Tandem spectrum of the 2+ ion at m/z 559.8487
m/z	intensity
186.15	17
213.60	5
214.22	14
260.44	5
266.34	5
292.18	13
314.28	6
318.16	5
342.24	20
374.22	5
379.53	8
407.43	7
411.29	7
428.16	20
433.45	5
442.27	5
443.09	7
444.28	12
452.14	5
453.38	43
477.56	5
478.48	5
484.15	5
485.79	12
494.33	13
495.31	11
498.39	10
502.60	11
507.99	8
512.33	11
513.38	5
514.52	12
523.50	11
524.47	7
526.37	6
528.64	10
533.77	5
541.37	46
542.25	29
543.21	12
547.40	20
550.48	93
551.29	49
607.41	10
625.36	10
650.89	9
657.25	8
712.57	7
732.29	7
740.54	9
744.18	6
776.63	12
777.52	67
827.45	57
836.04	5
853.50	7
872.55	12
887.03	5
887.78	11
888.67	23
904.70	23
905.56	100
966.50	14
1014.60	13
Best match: NVQGIIDILK(+6.02)
Confidence: confident, 99%
Theoretical neutral mass: 1117.6802 Da | Precursor error: +2.3 ppm | From protein: Leucine-rich PPR motif-containing protein, mitochondrial (Lrpprc, Q6PB66) | Protein's organism: Mus musculus | Residues the ladder does not order: N1-V2, G4-I5
Assignments: 266.34 (y2), 494.33 (y4), 777.52 (y7), 905.56 (y8), 453.38 (y8(2+)), 214.22 (b2), 342.24 (b3), 512.33 (b5), 625.36 (b6), 740.54 (b7), 853.50 (b8), 966.50 (b9), 186.15 (a2), 314.28 (a3), 607.41 (y5 or b6-H2O), 550.48 (precursor-H2O(2+)), 513.38 (b5 M+1)

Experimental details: The biological source of the sample is Mus musculus. Recorded for this sample: strain: TtT/GF; material: cultured cells; silac mix: vehicle (light) and TGFβ (heavy); fraction: fraction 8. Proteolysis was carried out with trypsin. Data were collected on LTQ Orbitrap. The fragment scans are low resolution (about ±0.5 m/z).